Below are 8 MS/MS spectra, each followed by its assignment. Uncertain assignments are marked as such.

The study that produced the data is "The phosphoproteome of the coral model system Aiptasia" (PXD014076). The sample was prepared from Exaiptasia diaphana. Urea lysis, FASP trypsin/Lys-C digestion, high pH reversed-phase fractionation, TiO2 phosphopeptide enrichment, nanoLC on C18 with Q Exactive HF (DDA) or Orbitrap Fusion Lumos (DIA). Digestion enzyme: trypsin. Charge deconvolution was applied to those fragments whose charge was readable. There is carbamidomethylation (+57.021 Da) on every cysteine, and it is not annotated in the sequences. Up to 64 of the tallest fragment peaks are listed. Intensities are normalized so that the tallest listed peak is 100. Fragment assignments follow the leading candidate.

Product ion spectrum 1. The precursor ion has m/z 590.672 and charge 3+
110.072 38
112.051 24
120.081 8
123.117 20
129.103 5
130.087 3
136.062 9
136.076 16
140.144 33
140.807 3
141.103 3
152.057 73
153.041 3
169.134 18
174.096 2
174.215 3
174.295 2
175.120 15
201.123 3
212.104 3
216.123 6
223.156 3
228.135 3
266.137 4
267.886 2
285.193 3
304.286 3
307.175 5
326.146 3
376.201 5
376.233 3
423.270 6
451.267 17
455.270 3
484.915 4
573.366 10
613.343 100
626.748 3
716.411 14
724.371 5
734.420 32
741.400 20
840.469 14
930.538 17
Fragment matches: {"y1 +R": 175.120, "y5": 613.343, "y5++": 307.175, "y6 +Q": 741.400, "y7 +V": 840.469, "b2 +SI": 201.123, "b4 +LH": 451.267, "b7 +PSV": 734.420, "b9 +PV": 930.538, "y6-NH3": 724.371, "b7-H2O": 716.411, "a4": 423.270, "internal PN": 212.104, "internal VQ": 228.135, "internal PNN": 326.146, "immonium H": 110.072}
Putative peptide: SILHPSVPVVQPNNIR
How sure: 90%
Elemental formula: C79H132N24O22; Matched intensity: 52%

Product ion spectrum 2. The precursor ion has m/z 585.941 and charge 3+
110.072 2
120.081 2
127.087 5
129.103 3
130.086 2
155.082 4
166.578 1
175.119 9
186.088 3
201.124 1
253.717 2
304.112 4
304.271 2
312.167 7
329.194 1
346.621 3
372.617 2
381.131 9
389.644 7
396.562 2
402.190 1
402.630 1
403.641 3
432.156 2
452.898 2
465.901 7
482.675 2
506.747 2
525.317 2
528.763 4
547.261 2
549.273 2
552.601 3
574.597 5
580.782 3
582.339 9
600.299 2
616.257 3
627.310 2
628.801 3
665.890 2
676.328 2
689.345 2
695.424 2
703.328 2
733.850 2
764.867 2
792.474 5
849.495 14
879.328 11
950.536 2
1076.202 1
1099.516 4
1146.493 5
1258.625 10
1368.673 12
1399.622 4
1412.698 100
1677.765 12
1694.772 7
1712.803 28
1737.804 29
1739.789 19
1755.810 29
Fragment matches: {"y1 +R": 175.119, "y3 +GP": 329.194, "y5 +PV": 525.317, "y6 +G": 582.339, "y7 +I": 695.424, "y8 +P": 792.474, "y9 +G": 849.495, "b2 +GQ": 186.088, "y3-NH3": 312.167, "p": 1755.810}
Putative peptide: GQDGPVGN(deam)T(ph)GPIGPVGPR
How sure: 85%
Lower-ranked matches: anything else (15%)
Elemental formula: C71H115N22O28P; Matched intensity: 19%

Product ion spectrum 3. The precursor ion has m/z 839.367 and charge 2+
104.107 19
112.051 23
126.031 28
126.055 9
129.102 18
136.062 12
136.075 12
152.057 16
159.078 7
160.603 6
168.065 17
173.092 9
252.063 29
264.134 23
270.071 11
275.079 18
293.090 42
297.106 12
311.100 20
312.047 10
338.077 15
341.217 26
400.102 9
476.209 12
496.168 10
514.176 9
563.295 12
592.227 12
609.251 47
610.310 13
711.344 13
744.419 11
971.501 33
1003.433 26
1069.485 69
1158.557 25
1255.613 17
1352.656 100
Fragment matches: {"y2 +YD": 297.106, "y5 +PTN": 609.251, "y10": 1158.557, "y11 +P": 1255.613, "y12 +P": 1352.656, "b2 +SA": 159.078, "b10": 1069.485, "y5-NH3": 592.227, "y13-H3PO4++": 711.344, "b10-H3PO4": 971.501, "immonium Y": 136.075}
Putative peptide: SAS(ph)PPPRPAQPTNYD
How sure: 90%
Elemental formula: C69H105N20O27P; Matched intensity: 43%

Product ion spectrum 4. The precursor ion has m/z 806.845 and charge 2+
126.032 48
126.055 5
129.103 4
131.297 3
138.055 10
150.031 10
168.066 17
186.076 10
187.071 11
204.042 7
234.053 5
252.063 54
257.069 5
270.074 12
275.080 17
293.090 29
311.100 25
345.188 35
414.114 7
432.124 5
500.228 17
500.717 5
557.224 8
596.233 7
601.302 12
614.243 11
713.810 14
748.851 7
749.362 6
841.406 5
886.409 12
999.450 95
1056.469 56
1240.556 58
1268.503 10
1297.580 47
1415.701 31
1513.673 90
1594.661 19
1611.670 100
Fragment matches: {"y3 +P(ox)GR": 345.188, "y6 +QGA": 601.302, "y9 +P(ox)GD": 886.409, "y10 +P(ox)": 999.450, "y10++": 500.228, "y11 +G": 1056.469, "y13 +PS": 1240.556, "y14 +G": 1297.580, "y15++ +E": 713.810, "b2 +GE": 187.071, "b6": 557.224, "b7 +G": 614.243, "b14": 1268.503, "b7-H2O": 596.233}
Putative peptide: GEEGPSGP(ox)P(ox)GDQGAP(ox)GR
How sure: 75%
Lower-ranked matches: anything else (25%)

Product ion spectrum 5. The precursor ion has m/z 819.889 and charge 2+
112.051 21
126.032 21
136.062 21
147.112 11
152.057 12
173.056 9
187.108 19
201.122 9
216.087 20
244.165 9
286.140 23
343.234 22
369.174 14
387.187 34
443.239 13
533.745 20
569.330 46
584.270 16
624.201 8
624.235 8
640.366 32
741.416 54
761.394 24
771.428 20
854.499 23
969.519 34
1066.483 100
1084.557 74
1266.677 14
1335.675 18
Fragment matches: {"y1 +K": 147.112, "y3 +PV": 343.234, "y5 +PE": 569.330, "y6 +A": 640.366, "y7 +T": 741.416, "y8 +L": 854.499, "y9 +D": 969.519, "y10 +D": 1084.557, "b2 +VS": 187.108, "internal SL": 201.122}
Putative peptide: VSS(ph)SLDDLTAPEPVK picked at isotope +1
How sure: 50%
Lower-ranked matches: VSSS(ph)LDDLTAPEPVK picked at isotope +1 (45%)
These differ only in where the modification sits.

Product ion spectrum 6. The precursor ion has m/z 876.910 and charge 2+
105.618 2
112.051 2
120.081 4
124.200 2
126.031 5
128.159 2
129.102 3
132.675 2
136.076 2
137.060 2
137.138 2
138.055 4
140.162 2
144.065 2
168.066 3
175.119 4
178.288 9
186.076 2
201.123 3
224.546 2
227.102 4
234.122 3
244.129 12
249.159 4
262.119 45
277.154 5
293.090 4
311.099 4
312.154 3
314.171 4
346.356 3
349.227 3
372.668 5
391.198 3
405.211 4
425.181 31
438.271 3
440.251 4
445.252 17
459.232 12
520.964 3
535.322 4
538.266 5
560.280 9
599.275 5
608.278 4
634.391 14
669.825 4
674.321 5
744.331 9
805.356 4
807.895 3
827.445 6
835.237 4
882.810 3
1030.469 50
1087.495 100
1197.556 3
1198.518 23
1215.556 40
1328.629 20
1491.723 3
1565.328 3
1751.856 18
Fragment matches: {"y1 +R": 175.119, "y4 +GNV": 445.252, "y5 +N(deam)": 560.280, "y6 +N": 674.321, "y7 +M": 805.356, "y9 +PQ": 1030.469, "y10 +G": 1087.495, "y11 +Q": 1215.556, "y11++": 608.278, "y12 +L": 1328.629, "b2 +FN": 262.119, "b3 +Y": 425.181, "b4 +L": 538.266, "y11-NH3": 1198.518, "a2": 234.122, "internal YL-CO": 249.159, "internal YL": 277.154, "internal NYL": 391.198, "internal YLQ": 405.211, "immonium F": 120.081, "immonium Y": 136.076}
Putative peptide: FNYLQGPQMNN(deam)GNVR
How sure: 99%
Elemental formula: C75H113N23O24S; Matched intensity: 67%

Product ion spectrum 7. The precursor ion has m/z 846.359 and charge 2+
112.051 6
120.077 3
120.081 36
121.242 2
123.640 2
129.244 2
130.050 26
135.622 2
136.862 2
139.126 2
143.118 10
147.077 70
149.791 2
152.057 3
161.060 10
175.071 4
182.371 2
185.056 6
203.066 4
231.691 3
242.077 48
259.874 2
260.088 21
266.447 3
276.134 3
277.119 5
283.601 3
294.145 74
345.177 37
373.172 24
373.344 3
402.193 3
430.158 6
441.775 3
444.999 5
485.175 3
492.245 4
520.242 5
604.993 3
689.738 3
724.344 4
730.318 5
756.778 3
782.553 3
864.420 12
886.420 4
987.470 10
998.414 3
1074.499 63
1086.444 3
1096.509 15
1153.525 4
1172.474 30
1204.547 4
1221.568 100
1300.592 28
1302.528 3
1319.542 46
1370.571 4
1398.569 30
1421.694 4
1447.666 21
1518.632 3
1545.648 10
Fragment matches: {"y1 +Q": 147.077, "y2 +F": 294.145, "y9": 1172.474, "y10 +F": 1319.542, "b2 +DS": 203.066, "b3 +G": 260.088, "b4 +I": 373.172, "b5 +F": 520.242, "b8 +STR": 864.420, "b12": 1398.569, "b13 +F": 1545.648, "y1-NH3": 130.050, "y2-H2O": 276.134, "y2-NH3": 277.119, "y6-H3PO4": 730.318, "y7-H3PO4": 886.420, "y8-H3PO4": 987.470, "y9-H3PO4": 1074.499, "y10-H3PO4": 1221.568, "y10-NH3": 1302.528, "b2-H2O": 185.056, "b3-H2O": 242.077, "b10-H3PO4": 1096.509, "b11-H3PO4": 1153.525, "b12-H3PO4": 1300.592, "b13-H3PO4": 1447.666, "a2": 175.071, "a4": 345.177, "a5": 492.245, "a12": 1370.571, "immonium F": 120.081}
Putative peptide: DSGIFSTRYS(ph)GFFQ
How sure: 99%
Elemental formula: C74H103N18O26P; Matched intensity: 86%

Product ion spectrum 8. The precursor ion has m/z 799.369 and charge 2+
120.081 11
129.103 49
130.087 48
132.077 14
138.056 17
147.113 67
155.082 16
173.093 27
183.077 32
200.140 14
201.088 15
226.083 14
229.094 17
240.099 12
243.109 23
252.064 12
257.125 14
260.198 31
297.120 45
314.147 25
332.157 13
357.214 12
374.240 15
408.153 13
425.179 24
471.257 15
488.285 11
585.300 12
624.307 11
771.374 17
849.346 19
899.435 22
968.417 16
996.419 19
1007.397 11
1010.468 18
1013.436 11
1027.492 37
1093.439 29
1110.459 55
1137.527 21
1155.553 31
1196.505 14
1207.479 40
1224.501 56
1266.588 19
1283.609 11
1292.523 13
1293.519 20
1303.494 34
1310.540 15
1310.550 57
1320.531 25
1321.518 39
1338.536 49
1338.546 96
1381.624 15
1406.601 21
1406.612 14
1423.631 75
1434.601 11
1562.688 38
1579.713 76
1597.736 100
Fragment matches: -
Putative peptide: no peptide assigned